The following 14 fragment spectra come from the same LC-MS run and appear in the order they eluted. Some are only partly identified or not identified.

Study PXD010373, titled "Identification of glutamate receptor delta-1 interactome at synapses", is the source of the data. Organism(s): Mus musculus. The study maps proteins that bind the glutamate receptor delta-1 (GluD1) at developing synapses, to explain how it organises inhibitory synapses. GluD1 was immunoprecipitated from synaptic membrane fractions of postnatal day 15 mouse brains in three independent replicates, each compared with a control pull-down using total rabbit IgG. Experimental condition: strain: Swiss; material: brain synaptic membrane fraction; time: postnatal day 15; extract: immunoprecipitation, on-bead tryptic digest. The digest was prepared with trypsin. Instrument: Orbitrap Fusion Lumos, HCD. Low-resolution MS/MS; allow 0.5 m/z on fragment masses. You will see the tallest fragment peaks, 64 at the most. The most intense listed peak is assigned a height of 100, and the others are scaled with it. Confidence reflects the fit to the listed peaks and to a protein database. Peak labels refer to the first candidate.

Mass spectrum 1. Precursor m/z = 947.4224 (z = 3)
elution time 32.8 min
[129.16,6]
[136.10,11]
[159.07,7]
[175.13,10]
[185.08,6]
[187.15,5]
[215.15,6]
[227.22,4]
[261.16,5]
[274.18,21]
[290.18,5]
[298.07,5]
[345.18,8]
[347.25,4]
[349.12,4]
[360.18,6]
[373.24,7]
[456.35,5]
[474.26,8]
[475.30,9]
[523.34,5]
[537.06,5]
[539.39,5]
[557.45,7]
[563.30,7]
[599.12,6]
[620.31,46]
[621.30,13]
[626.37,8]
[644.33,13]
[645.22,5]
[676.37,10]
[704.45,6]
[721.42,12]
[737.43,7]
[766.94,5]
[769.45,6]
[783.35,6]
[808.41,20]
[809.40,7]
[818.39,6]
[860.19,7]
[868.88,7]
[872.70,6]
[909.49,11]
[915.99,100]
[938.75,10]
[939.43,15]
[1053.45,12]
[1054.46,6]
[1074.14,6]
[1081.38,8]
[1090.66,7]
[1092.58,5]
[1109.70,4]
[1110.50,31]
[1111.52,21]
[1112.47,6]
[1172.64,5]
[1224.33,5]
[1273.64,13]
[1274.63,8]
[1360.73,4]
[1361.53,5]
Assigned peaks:
y1 175.13
y3 349.12
y5 523.34
y6 620.31
y7 721.42
y8 808.41
y9 909.49
y11 1053.45
y12 1110.50
y13 1273.64
y14 1360.73
b2 159.07
b3 274.18
b4 373.24
b5 474.26
y7-NH3 704.45
y12-H2O 1092.58
b7-H2O 644.33
a4 345.18
Y immonium 136.10
y6 M+1 621.30
b7-H2O M+1 645.22
y8 M+1 809.40
y11 M+1 1054.46
y12 M+1 1111.52
y14 M+1 1361.53
Rank 1: SADVTTSPYVDTQNSYGGSTSTPSSSSR at M+1
Certainty: near certain
Calculated monoisotopic mass: 2838.2428 Da
Protein's organism: Mus musculus

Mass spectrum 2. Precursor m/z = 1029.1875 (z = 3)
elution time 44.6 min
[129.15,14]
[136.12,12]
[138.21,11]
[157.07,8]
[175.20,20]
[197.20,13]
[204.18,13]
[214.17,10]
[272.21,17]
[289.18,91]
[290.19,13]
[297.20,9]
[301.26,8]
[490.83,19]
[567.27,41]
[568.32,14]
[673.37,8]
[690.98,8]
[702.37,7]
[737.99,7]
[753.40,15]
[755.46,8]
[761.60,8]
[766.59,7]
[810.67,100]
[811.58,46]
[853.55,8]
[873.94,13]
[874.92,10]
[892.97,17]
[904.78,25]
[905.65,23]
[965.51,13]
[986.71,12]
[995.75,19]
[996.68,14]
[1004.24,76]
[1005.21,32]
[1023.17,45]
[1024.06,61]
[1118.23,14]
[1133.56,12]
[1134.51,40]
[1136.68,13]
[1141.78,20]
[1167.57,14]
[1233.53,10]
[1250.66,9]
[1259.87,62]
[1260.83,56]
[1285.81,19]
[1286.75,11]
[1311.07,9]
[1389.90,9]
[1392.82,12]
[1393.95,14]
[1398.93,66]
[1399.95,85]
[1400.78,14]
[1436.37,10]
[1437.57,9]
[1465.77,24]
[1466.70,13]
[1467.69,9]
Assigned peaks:
y1 175.20
y2 289.18
y4 567.27
y6 753.40
y8 965.51
y11 1250.66
y13 1465.77
y26(2+) 1392.82
y27(2+) 1436.37
b2 214.17
b3 301.26
b9(2+) 490.83
b16(2+) 810.67
b20(2+) 1004.24
b25(2+) 1259.87
b27(2+) 1398.93
y1-H2O 157.07
y2-NH3 272.21
b2-NH3 197.20
b27-H2O(2+) 1389.90
p-H2O(3+) 1023.17
Y immonium 136.12
y4 M+1 568.32
y13 M+1 1466.70
Rank 1: GRSPGQLQRPTGVAVDTNGDIIVADYDNR at M+1
Certainty: likely
Also possible: GRSPGQLQRPTGVAVDTN[Deamidated]GDIIVADYDNR [long shot]
Either deamidation, or the instrument picked a heavier isotope.
Protein's organism: Mus musculus

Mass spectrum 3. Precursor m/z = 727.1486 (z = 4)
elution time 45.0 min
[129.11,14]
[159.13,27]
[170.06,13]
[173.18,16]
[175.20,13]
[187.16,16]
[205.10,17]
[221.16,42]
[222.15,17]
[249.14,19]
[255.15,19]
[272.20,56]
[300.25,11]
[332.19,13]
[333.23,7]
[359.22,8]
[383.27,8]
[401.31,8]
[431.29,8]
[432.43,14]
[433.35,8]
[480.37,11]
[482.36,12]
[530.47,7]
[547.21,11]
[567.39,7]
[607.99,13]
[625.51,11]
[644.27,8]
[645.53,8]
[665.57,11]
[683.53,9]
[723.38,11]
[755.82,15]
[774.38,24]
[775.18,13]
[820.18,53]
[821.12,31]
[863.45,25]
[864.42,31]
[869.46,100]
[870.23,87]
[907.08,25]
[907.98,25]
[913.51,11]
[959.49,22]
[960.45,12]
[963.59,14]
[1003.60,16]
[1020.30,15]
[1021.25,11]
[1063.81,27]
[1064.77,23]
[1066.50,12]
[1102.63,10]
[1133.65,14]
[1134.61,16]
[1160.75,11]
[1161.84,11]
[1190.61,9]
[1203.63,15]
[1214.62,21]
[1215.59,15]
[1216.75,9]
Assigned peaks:
y1 175.20
y4 530.47
y11(2+) 665.57
y14(2+) 820.18
y14(3+) 547.21
y18(2+) 1020.30
y19(2+) 1063.81
y21(2+) 1160.75
y21(3+) 774.38
y24(3+) 869.46
y25(3+) 907.08
b2 300.25
b5-H2O 567.39
a2 272.20
y3 or b3 401.31
b18(3+) or y17-H2O(3+) 645.53
W immonium 159.13
Rank 1: WITALGHSSGKQPPDRTTLTQVEIIR at M+1
Certainty: near certain
Calculated monoisotopic mass: 2903.5617 Da
Protein's organism: Mus musculus

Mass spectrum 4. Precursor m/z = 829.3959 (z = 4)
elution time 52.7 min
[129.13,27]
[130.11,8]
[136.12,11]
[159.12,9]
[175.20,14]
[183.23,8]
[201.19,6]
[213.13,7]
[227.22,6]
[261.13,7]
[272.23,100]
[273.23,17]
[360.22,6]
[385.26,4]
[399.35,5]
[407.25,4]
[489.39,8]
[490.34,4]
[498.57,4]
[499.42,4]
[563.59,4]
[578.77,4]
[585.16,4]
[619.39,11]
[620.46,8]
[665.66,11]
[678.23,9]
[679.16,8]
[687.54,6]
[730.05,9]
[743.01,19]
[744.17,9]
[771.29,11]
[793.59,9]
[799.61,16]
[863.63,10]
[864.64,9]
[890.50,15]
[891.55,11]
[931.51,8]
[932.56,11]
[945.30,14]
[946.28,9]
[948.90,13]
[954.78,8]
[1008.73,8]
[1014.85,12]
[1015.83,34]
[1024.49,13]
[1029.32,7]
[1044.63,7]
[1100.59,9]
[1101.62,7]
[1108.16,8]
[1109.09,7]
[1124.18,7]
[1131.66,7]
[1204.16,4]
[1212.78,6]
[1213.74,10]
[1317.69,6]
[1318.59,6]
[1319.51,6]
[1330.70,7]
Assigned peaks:
y1 175.20
y6 793.59
y7 890.50
y9 1100.59
b12(2+) 743.01
b13(2+) 799.61
b14(2+) 863.63
b19(3+) 771.29
b22(2+) 1318.59
y2 or b2 272.23
b11(2+) or y5 678.23
y25(3+) or b25(3+) 1014.85
Y immonium 136.12
W immonium 159.12
y7 M+1 891.55
y9 M+1 1101.62
Rank 1: DRWMNVGHEDDELKPYVEPLPDYKDPR at M+1
Certainty: very likely
Calculated monoisotopic mass: 3312.5510 Da
Protein's organism: Mus musculus

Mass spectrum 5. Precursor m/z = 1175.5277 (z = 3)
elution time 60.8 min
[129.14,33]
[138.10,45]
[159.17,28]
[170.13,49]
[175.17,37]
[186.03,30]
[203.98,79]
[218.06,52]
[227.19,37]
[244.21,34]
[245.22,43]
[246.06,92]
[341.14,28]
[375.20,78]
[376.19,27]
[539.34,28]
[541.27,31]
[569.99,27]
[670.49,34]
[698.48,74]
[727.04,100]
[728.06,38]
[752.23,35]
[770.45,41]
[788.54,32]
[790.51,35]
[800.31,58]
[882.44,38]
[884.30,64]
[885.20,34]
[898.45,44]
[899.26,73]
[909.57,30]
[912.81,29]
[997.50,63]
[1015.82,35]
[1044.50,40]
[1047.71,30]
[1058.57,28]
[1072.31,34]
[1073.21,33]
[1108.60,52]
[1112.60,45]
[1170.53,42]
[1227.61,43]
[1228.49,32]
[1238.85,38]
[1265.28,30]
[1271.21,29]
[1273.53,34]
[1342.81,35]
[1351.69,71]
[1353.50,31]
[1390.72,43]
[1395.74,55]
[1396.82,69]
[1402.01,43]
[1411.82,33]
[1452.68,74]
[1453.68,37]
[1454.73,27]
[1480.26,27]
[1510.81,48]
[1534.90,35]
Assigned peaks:
y1 175.17
y4 541.27
y7 770.45
y8 884.30
y9 997.50
y10 1112.60
y12 1395.74
y13 1452.68
y13(2+) 727.04
y16(2+) 898.45
y26(2+) 1402.01
b2 246.06
b3 375.20
b11 1273.53
a2 218.06
y19(3+) or y12(2+) 698.48
W immonium 159.17
b3 M+1 376.19
y8 M+1 885.20
y13 M+1 1453.68
Rank 1: NMEMSETPESHGTPEAPFVGPWDLNTGATHQR at M+1
Certainty: very likely
Calculated monoisotopic mass: 3522.5569 Da

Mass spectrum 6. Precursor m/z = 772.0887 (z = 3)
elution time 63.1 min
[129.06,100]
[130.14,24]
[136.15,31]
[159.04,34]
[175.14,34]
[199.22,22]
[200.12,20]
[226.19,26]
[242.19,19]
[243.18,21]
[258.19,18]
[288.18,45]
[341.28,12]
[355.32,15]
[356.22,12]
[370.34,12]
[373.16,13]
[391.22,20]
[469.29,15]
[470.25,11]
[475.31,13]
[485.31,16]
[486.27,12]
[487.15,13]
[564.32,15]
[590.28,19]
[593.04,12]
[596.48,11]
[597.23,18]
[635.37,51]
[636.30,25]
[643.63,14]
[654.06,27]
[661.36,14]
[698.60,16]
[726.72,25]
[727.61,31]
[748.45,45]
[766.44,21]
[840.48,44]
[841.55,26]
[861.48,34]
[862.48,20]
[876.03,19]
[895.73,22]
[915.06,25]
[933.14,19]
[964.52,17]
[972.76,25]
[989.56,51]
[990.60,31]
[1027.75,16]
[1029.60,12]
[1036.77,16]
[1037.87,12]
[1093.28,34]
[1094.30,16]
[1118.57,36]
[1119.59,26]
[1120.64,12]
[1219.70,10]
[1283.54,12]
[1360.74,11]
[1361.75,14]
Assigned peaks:
y1 175.14
y4 564.32
y5 635.37
y6 748.45
y7 861.48
y8 989.56
y9 1118.57
y11 1360.74
y15(2+) 915.06
y16(2+) 972.76
y17(2+) 1036.77
y18(2+) 1093.28
b2 242.19
b3 370.34
b4 485.31
b4(2+) 243.18
b7 840.48
y17-H2O(2+) 1027.75
b5-NH3 597.23
b11-H2O(2+) 654.06
y5 M+1 636.30
b7 M+1 841.55
y7 M+1 862.48
y8 M+1 990.60
y9 M+1 1119.59
Rank 1: KLQDELLLNKEQLLAEMER at M+1
Certainty: near certain
Calculated monoisotopic mass: 2312.2410 Da
Protein's organism: Mus musculus

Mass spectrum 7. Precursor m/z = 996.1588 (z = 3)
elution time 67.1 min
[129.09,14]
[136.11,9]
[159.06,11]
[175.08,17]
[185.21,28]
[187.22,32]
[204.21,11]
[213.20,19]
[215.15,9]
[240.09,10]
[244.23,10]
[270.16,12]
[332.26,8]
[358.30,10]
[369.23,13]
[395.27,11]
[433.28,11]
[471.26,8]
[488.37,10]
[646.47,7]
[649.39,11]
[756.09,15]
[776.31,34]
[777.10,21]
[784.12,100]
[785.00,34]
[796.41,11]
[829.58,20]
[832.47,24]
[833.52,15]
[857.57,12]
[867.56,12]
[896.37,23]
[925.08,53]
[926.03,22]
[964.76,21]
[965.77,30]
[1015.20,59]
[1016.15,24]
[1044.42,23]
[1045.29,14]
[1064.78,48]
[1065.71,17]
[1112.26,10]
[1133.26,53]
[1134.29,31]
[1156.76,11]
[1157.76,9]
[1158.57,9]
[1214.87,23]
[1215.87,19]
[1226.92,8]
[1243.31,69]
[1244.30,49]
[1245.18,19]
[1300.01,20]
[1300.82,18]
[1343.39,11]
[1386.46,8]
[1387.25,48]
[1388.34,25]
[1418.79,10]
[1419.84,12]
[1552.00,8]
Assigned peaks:
y1 175.08
y4 488.37
y6 646.47
y8 832.47
y14(2+) 784.12
y17(2+) 965.77
y18(2+) 1015.20
y19(2+) 1064.78
y20(2+) 1133.26
y20(3+) 756.09
y21(2+) 1214.87
y22(2+) 1243.31
y23(2+) 1300.01
y24(2+) 1343.39
y25(3+) 925.08
b2 213.20
b8 857.57
b11 1156.76
b13 1418.79
y4-NH3 471.26
b4-H2O 369.23
a2 185.21
Y immonium 136.11
W immonium 159.06
y8 M+1 833.52
b11 M+1 1157.76
Rank 1: VLSSLGYHVVTFDYRGWGDSVGTPSER at M+2
Certainty: near certain
Calculated monoisotopic mass: 2983.4464 Da
Protein's organism: Mus musculus

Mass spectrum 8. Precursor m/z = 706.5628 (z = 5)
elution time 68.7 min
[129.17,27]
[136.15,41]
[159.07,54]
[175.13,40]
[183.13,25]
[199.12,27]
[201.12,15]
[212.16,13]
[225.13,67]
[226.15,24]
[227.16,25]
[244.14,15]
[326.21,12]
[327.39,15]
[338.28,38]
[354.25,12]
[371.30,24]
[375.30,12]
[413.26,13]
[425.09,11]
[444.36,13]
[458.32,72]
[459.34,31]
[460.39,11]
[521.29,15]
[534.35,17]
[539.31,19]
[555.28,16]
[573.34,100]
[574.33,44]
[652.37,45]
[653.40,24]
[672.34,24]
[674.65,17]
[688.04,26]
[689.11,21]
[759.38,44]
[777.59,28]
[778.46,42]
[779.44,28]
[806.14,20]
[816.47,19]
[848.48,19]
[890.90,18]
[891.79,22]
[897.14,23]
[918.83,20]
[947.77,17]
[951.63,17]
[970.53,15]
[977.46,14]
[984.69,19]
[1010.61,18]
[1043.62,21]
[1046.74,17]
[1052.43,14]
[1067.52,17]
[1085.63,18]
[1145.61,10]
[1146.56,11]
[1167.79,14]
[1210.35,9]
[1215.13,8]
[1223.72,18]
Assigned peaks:
y1 175.13
y3 371.30
y4 458.32
y5 573.34
y6 672.34
y7 759.38
b2 225.13
b3 338.28
b5 539.31
b6 652.37
b7(2+) 375.30
y3-NH3 354.25
y5-H2O 555.28
y9-NH3 970.53
b5-H2O 521.29
Y immonium 136.15
y5 M+1 574.33
b6 M+1 653.40
Rank 1: SHLSNLPNYAAFQHIPFQAHGLPEVSVDSPVR at M+1
Certainty: very likely
Calculated monoisotopic mass: 3526.7746 Da
Protein's organism: Mus musculus

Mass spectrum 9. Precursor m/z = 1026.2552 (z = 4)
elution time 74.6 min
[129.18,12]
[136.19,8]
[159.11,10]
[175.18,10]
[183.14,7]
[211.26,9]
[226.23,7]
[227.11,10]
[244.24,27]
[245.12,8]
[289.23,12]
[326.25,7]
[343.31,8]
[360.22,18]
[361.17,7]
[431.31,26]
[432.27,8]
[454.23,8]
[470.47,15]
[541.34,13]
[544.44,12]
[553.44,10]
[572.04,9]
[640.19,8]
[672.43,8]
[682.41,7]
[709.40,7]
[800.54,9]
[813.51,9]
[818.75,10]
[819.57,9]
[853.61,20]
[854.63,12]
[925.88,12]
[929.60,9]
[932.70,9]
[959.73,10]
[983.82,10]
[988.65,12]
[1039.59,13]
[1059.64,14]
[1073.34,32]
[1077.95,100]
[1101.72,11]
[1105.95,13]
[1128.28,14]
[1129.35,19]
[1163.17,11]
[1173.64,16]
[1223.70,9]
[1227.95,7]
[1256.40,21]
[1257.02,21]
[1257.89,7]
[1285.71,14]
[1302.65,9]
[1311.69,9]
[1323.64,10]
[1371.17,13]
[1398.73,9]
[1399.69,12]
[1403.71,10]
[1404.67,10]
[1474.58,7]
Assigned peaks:
y1 175.18
y2 289.23
y3 360.22
y4 431.31
y5 544.44
y6 672.43
y7 800.54
y8 929.60
y10 1173.64
y11 1302.65
y12 1403.71
b4 470.47
b8 853.61
b9 1039.59
b12 1311.69
b13 1398.73
y3-NH3 343.31
y11-NH3 1285.71
y22-H2O(2+) 1101.72
a1 129.18
Y immonium 136.19
W immonium 159.11
y4 M+1 432.27
b8 M+1 854.63
y12 M+1 1404.67
Rank 1: RLSLPNTAWGSQSPEVASYGGGAAVGLATEDEEQQLAANR at M+1
Certainty: very likely
Calculated monoisotopic mass: 4099.9835 Da
Protein's organism: Mus musculus

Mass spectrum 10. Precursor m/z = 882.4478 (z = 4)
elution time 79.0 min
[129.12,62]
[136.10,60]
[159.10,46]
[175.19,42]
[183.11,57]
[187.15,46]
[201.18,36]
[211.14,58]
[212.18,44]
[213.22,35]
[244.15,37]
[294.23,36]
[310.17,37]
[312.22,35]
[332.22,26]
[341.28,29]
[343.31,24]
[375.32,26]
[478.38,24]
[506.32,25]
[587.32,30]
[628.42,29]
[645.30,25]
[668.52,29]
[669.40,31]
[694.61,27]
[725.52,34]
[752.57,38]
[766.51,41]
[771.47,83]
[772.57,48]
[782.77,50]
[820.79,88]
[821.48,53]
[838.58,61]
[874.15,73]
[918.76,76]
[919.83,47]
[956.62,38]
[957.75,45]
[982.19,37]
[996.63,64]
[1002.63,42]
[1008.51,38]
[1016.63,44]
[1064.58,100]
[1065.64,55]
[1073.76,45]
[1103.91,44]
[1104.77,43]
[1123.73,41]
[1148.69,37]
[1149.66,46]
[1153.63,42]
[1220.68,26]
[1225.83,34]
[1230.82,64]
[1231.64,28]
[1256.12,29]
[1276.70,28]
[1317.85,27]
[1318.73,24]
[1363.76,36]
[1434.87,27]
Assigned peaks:
y2 310.17
y16(2+) 838.58
y17(2+) 874.15
y21(2+) 1103.91
y22(2+) 1153.63
y24(2+) 1230.82
y24(3+) 820.79
y27(3+) 918.76
b5 478.38
b8 771.47
b11 1064.58
b14 1317.85
b21(2+) 982.19
y1-H2O 129.12
Y immonium 136.10
b8 M+1 772.57
b11 M+1 1065.64
b14 M+1 1318.73
Rank 1: GPPPEPPVPPVPGVSEDEAGGPGSADRAEIELLYK at M+3
Certainty: very likely
Calculated monoisotopic mass: 3522.7518 Da
Protein's organism: Mus musculus

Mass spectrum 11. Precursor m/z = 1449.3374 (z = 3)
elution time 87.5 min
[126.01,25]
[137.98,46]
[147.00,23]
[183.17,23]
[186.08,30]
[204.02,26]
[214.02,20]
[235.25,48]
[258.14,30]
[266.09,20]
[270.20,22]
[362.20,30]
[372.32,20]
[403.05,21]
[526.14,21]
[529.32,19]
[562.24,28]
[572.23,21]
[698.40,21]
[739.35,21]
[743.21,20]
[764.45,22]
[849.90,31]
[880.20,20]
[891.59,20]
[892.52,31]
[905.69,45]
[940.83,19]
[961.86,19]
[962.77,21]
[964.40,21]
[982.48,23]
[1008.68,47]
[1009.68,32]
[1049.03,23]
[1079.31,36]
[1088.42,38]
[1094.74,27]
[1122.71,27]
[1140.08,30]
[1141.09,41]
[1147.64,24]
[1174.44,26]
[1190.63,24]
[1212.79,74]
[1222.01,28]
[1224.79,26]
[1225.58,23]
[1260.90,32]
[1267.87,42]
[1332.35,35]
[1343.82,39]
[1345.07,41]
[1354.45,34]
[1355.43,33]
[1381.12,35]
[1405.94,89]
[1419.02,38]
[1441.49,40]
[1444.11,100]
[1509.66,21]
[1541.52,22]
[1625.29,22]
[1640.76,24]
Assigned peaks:
y3 362.20
y7 764.45
y9 982.48
y11 1212.79
y12 1343.82
b16(2+) 905.69
b19(2+) 1079.31
b21(2+) 1224.79
b3-H2O 270.20
Rank 1: ASEDWWEGRHNGVDGLIPHQYIVVQDMDDAFSDSLSQK at M+1
Certainty: toss-up
Also possible: ASEDWWEGRHN[Deamidated]GVDGLIPHQYIVVQDMDDAFSDSLSQK [long shot]
Either deamidation, or the instrument picked a heavier isotope.
Protein's organism: Mus musculus

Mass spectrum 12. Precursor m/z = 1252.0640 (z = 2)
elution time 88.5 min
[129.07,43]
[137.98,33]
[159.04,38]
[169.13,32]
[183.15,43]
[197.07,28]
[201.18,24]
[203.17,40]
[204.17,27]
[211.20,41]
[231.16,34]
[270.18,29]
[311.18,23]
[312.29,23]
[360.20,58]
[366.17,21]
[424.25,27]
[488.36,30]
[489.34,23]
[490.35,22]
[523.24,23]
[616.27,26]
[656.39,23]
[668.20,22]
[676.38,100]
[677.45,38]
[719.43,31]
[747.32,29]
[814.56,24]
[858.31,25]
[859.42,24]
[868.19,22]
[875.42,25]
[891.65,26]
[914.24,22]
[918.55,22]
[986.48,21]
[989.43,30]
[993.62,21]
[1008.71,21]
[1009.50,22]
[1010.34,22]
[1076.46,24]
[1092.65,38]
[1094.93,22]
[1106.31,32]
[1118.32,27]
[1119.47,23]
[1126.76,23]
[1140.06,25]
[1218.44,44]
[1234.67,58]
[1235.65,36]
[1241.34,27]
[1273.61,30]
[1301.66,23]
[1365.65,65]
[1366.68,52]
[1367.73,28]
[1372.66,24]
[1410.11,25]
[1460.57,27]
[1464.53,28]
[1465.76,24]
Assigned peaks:
y6 676.38
y7 747.32
y8 875.42
y9 989.43
y10 1076.46
y12 1234.67
y13 1365.65
b2 231.16
b3 360.20
b4 523.24
y1-H2O 129.07
b6-H2O 719.43
a2 203.17
W immonium 159.04
y6 M+1 677.45
y12 M+1 1235.65
y13 M+1 1366.68
Rank 1: MVEYLTDWVMGTSNQAADDDIK at M+1
Certainty: near certain
Calculated monoisotopic mass: 2501.1090 Da
Protein's organism: Mus musculus

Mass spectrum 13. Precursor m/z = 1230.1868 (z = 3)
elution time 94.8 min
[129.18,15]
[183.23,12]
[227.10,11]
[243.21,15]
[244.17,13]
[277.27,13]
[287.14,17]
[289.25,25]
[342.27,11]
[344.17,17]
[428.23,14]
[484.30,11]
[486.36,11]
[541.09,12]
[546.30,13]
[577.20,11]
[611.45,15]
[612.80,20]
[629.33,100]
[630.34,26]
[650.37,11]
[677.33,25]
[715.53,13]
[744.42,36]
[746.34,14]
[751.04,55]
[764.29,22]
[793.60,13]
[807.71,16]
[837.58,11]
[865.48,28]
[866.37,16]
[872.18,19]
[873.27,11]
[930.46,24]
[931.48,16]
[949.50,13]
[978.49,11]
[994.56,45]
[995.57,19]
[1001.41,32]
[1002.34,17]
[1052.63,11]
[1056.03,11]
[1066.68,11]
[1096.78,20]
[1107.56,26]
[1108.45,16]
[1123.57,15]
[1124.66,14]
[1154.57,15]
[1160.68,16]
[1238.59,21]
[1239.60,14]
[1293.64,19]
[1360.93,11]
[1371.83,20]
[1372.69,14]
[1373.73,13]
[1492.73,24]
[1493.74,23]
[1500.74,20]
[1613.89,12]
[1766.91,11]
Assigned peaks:
y3 344.17
y5 546.30
y6 677.33
y7 764.29
y10 1107.56
y11 1238.59
b10 1123.57
b11(2+) 612.80
b12 1371.83
b13 1500.74
b13(2+) 751.04
b14 1613.89
b14(2+) 807.71
b15(2+) 872.18
y7-H2O 746.34
b8 or y8 865.48
y10 M+1 1108.45
y11 M+1 1239.60
b12 M+1 1372.69
Rank 1: APESRPNLEETFEIEMNESDMMLETSMSDHST at M+1
Certainty: likely

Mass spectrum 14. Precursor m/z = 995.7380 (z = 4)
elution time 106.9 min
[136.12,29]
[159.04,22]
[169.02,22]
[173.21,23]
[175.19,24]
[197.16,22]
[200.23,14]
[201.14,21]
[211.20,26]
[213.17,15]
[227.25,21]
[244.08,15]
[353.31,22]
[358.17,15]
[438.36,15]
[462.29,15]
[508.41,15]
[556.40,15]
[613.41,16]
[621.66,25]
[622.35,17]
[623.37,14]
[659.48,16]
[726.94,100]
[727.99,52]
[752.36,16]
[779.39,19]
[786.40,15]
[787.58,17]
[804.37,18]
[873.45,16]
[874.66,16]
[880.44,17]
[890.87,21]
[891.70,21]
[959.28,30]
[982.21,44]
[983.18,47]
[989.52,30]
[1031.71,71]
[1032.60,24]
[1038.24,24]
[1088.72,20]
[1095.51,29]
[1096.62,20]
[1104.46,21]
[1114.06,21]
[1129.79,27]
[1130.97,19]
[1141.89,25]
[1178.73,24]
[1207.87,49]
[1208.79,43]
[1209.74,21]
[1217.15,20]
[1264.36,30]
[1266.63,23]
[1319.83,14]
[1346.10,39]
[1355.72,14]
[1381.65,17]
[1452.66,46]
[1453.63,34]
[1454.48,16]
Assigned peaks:
y1 175.19
y4 508.41
y6 786.40
y7(2+) 462.29
y9 1095.51
y11 1355.72
y12 1452.66
y12(2+) 726.94
b5 556.40
b6 613.41
b18(2+) 982.21
b19(2+) 1031.71
b21(2+) 1129.79
b23(2+) 1207.87
b24(2+) 1264.36
b2-H2O 201.14
b9-NH3 880.44
Y immonium 136.12
y9 M+1 1096.62
y12 M+1 1453.63
Rank 1: AFLSHGGLNSIFETMYHGVPVVGIPLFGDHYDTMTR at M+1
Certainty: very likely
Calculated monoisotopic mass: 3977.9233 Da
Protein's organism: Mus musculus